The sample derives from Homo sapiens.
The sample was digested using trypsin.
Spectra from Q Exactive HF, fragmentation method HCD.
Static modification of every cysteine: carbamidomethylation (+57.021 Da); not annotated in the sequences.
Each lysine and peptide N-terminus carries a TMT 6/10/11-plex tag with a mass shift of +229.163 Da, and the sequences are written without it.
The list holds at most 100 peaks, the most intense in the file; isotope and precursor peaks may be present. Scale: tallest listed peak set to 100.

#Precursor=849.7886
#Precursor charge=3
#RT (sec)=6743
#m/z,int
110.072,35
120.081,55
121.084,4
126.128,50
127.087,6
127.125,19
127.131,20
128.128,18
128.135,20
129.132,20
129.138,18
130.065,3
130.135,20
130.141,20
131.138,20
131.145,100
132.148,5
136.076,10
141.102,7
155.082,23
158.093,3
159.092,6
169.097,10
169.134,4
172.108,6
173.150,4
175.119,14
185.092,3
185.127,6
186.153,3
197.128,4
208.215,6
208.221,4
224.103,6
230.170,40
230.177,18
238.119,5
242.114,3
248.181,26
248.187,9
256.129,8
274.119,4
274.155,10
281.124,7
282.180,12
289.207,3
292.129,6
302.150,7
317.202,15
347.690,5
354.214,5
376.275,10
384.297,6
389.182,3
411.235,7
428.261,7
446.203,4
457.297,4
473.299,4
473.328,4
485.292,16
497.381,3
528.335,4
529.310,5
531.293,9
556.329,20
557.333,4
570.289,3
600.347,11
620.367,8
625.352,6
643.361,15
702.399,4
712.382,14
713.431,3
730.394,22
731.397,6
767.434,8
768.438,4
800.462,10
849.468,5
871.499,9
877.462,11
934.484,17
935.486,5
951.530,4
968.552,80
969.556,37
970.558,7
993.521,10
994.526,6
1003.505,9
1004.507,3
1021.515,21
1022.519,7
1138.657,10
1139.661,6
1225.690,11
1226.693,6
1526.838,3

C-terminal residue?
Arginine, i.e. R.

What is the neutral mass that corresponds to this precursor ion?
2546.344 Da, obtained as 3 × (m/z − 1.00728).

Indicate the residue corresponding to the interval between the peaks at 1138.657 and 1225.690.
Gap 87.033: serine (S), residue mass 87.032.

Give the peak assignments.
{"175.119": "y1", "428.261": "y4", "529.310": "y5", "600.347": "y6", "713.431": "y7", "800.462": "y8", "871.499": "y9", "968.552": "y10", "1138.657": "y12", "1225.690": "y13", "1526.838": "y16", "317.202": "b1", "485.292": "b3", "556.329": "b4", "643.361": "b5", "730.394": "b6", "877.462": "b7", "934.484": "b8", "1021.515": "b9", "158.093": "y1-NH3", "354.214": "y3-NH3", "411.235": "y4-NH3", "951.530": "y10-NH3", "625.352": "b5-H2O", "712.382": "b6-H2O", "1003.505": "b9-H2O", "289.207": "a1", "457.297": "a3", "528.335": "a4", "702.399": "a6", "849.468": "a7", "993.521": "a9", "127.087": "internal PG-CO", "141.102": "internal PA-CO", "155.082": "internal PG", "169.097": "internal PA", "169.134": "internal PV-CO", "185.092": "internal SP", "185.127": "internal LA", "197.128": "internal PV", "224.103": "internal GSP-H2O", "238.119": "internal PAS-H2O", "242.114": "internal GSP", "256.129": "internal PAS", "274.119": "internal SFG-H2O", "282.180": "internal LPA", "292.129": "internal SFG", "302.150": "internal PGF", "389.182": "internal FGSP", "446.203": "internal PGFSG", "120.081": "imm. F", "230.170": "cleaved tag", "126.128": "tag reporter", "127.125": "tag reporter", "127.131": "tag reporter", "128.128": "tag reporter", "128.135": "tag reporter", "129.132": "tag reporter", "129.138": "tag reporter", "130.135": "tag reporter", "130.141": "tag reporter", "131.138": "tag reporter", "131.145": "tag reporter", "121.084": "imm. F M+1", "132.148": "tag reporter M+1", "557.333": "b4 M+1", "731.397": "b6 M+1", "935.486": "b8 M+1", "969.556": "y10 M+1", "970.558": "y10 M+2", "994.526": "a9 M+1", "1004.507": "b9-H2O M+1", "1022.519": "b9 M+1", "1139.661": "y12 M+1", "1226.693": "y13 M+1"}

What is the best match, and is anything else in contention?
SPAASSFGSPGFSGLPASLATGPVR
ID confidence: very strong, 99%
Could also be: none close

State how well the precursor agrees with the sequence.
Theoretical m/z 849.7850; mass error +4.2 ppm.

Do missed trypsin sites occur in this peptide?
None.

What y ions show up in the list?
y1, y4, y5, y6, y7, y8, y9, y10, y12, y13 and y16.